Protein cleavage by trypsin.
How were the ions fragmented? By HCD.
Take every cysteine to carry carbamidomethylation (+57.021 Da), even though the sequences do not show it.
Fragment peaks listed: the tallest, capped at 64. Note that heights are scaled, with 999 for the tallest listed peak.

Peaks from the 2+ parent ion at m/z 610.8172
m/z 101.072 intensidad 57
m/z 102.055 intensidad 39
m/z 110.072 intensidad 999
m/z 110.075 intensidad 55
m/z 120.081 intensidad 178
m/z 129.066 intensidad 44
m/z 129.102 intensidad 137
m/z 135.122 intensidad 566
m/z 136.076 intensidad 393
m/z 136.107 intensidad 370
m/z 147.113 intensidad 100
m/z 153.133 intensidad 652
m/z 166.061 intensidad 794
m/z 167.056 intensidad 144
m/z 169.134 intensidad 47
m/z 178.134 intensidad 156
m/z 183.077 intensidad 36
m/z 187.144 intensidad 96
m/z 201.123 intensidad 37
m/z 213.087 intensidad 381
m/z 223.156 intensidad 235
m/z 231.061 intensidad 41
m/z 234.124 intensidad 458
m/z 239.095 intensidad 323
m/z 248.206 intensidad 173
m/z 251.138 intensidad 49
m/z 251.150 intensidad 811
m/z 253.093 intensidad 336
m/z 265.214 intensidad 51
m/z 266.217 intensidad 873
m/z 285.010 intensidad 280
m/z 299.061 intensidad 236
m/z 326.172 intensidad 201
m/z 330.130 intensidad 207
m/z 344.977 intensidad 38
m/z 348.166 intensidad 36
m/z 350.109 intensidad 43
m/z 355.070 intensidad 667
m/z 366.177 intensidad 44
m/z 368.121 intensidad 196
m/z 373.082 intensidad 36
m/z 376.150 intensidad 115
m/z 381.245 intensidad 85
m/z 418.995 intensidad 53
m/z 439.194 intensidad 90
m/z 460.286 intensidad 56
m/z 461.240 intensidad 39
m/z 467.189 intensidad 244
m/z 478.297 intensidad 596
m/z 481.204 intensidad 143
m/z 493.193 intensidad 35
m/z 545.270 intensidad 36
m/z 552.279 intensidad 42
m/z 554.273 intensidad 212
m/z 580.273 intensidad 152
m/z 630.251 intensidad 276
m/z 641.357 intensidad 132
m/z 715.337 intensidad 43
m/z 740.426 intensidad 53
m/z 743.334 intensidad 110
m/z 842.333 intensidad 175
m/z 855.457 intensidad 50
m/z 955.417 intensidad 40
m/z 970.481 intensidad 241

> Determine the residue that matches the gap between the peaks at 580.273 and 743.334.
Here the gap is 163.061, a match for tyrosine (Y) with its residue mass of 163.063.

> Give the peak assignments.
[(110.072, "imm H"), (266.217, "y(2)"), (251.150, "b(2)"), (153.133, "y(1)"), (478.297, "y(4)"), (135.122, "y(1)-H2O"), (136.076, "imm Y"), (213.087, "internal PD"), (136.107, "y(1)-NH3"), (253.093, "internal HD"), (467.189, "internal HDDV"), (970.481, "y(8)"), (223.156, "a(2)"), (554.273, "y(9)^2"), (330.130, "internal DDV"), (326.172, "internal PDL"), (368.121, "internal HDD"), (248.206, "y(2)-H2O"), (580.273, "b(5)"), (481.204, "b(4)"), (641.357, "y(5)"), (376.150, "internal YPD"), (743.334, "b(6)"), (381.245, "y(3)"), (460.286, "y(4)-H2O"), (740.426, "y(6)"), (855.457, "y(7)"), (366.177, "b(3)"), (715.337, "a(6)"), (552.279, "a(5)"), (231.061, "internal DD"), (955.417, "b(8)"), (348.166, "b(3)-H2O"), (545.270, "y(9)-H2O^2"), (493.193, "internal DDVY")]

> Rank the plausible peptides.
IHDDVYPDLK(+6)
Chance of being right: 99%

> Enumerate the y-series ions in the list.
y1, y2, y3, y4, y5, y6, y7, y8 and y9.

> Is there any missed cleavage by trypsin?
Missed sites: 0.

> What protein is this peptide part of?
CAR-like soluble protein (Gm1123, Q1RME4), residues 205 to 214.